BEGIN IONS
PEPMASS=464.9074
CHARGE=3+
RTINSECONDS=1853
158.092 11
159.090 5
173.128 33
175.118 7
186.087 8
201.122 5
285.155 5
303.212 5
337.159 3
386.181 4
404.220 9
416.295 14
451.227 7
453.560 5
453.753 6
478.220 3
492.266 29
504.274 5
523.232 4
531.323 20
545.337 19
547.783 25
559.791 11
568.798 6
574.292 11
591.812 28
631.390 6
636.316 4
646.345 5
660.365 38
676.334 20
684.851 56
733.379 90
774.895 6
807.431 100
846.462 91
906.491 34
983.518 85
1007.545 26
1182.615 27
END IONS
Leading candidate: NAAETVFDELKR
Reliability: almost certain, 99%
Not ruled out: none
Modified residues: none | Chemical formula: C60H97N17O21 | Precursor mass error: -3.0 ppm | Explained intensity: 34% | From protein: TOG domain-containing protein (PPAR00522_LOCUS16125, A0A7S0VCH6) | Precursor neutral mass: 1391.700 Da | Residues whose order the peaks leave open: N1-A2
Ions assigned:
* 158.092 = a2
* 175.118 = y1
* 186.087 = b2
* 303.212 = y2
* 404.220 = y6 2+
* 416.295 = y3
* 453.753 = y7 2+
* 504.274 = y8 2+
* 545.337 = y4
* 559.791 = y9-H2O 2+
* 568.798 = y9 2+
* 660.365 = y5
* 807.431 = y6
* 906.491 = y7
* 1007.545 = y8

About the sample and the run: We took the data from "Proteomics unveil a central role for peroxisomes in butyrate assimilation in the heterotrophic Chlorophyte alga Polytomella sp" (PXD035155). Sample from Polytomella sp. SAG 198.80. Experimental condition: strain: SAG 198.80; material: cells; medium: HBP medium with butyrate (1 gC/L); time: exponential growth phase. The protease here was trypsin. Acquisition was done on Q Exactive HF.